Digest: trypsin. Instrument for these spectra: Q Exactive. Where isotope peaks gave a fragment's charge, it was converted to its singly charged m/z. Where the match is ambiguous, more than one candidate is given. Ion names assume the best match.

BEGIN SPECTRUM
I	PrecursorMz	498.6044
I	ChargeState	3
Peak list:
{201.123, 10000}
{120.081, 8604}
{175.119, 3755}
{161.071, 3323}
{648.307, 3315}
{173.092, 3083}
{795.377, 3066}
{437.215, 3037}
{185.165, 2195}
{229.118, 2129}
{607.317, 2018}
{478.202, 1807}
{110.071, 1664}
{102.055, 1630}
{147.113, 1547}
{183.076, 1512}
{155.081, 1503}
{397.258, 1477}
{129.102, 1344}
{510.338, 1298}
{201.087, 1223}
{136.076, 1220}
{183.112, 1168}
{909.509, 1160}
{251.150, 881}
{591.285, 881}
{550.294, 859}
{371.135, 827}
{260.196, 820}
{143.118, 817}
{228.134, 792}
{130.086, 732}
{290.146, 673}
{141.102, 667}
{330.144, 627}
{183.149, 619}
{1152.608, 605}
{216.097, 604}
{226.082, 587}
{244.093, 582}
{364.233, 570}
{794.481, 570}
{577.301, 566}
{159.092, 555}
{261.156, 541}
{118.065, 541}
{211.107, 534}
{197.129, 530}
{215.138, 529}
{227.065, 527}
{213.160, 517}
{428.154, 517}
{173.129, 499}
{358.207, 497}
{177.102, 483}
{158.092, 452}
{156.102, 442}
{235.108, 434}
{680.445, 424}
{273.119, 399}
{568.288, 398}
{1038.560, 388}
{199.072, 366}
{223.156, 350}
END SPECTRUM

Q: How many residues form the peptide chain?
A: Length: 13 residues.

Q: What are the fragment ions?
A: 147.113 = y(1) +K | 260.196 = y(2) +L | 397.258 = y(3) +H | 510.338 = y(4) +L | 680.445 = y(6) +GI | 794.481 = y(7) +N | 909.509 = y(8) +D | 1038.560 = y(9) +E | 1152.608 = y(10) +N | 229.118 = b(2) +DL | 129.102 = y(1)-18 | 130.086 = y(1)-17 | 568.288 = y(10)-17(2+) | 211.107 = b(2)-18 | 201.123 = a(2) | 364.233 = internal ILH | 102.055 = imm E | 110.071 = imm H

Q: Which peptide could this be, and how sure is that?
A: {"DLINEDNGILHLK": 0.99}

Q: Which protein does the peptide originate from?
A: Melanoma cell adhesion molecule b isoform X1 (mcamb, A0A8M2B4F9), residues 298 to 310.

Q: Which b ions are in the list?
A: b2.

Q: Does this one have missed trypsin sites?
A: No missed sites.

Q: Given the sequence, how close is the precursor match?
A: We calculate m/z 498.6035, so the error is +1.9 ppm.